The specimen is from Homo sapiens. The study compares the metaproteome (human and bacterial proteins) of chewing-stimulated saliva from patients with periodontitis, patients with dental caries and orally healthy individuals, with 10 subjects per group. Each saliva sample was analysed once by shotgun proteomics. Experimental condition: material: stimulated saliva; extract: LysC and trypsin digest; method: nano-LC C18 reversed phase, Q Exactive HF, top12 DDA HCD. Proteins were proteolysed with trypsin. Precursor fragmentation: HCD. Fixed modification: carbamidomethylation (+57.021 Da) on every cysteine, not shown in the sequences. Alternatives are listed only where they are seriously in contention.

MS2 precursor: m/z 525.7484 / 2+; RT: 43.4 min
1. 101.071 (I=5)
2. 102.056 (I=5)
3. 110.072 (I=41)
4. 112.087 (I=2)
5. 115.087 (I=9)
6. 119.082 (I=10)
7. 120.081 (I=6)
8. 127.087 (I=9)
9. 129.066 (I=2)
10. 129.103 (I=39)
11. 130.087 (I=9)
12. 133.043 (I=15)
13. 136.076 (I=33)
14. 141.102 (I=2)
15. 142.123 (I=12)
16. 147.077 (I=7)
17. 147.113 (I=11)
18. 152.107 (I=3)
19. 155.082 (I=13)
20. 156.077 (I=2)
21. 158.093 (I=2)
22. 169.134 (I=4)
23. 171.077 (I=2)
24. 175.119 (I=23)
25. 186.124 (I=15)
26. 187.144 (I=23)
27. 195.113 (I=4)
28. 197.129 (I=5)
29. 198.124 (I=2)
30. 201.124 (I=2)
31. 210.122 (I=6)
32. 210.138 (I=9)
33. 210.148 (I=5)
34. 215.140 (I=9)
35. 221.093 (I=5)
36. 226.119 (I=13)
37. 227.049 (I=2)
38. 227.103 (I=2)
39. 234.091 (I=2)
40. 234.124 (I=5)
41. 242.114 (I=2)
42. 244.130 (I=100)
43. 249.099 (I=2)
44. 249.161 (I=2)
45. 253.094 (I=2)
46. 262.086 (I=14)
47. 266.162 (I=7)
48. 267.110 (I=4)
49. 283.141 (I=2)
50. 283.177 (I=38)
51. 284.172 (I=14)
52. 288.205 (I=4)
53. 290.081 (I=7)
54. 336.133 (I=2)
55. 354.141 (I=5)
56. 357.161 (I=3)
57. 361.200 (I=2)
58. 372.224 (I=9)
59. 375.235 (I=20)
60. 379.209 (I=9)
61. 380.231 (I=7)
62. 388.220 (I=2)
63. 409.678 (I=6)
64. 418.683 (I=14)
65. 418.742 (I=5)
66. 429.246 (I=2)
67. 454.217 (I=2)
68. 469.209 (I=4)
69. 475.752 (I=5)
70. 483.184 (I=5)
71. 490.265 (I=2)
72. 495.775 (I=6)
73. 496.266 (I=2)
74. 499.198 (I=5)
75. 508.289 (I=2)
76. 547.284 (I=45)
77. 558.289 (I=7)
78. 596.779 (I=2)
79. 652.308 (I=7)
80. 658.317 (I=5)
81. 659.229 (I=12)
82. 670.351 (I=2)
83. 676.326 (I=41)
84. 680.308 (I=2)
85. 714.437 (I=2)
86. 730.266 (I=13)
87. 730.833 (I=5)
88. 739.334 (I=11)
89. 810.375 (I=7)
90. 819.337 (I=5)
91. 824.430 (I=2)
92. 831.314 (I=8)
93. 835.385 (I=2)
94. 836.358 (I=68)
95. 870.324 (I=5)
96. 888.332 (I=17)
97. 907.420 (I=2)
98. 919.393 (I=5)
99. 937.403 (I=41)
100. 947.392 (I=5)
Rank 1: ITCQ[Deamidated]GDSLR, probability 99%
Mass error: +1.0 ppm | Bond coverage: 8 of 8 | Protein match: Immunoglobulin lambda variable 3-19 (IGLV3-19, P01714) | Protein positions: 39-47 | Species: Homo sapiens | Neutral mass: 1049.482 Da
Assigned peaks:
m/z 112.09: Imm-R-NH3
m/z 133.04: Imm-C(cam)
m/z 158.09: y_1-NH3
m/z 175.12: y_1
m/z 187.14: a_2
m/z 197.13: b_2-H2O
m/z 215.14: b_2
m/z 288.21: y_2
m/z 357.16: b_3-H2O
m/z 375.24: y_3
m/z 409.68: y_7-H2O^2
m/z 418.68: y_7^2
m/z 469.21: y_8^2
m/z 490.27: y_4
m/z 547.28: y_5
m/z 658.32: y_6-H2O
m/z 659.23: b_6-NH3
m/z 676.33: y_6
m/z 819.34: y_7-NH3
m/z 836.36: y_7
m/z 919.39: y_8-H2O
m/z 937.40: y_8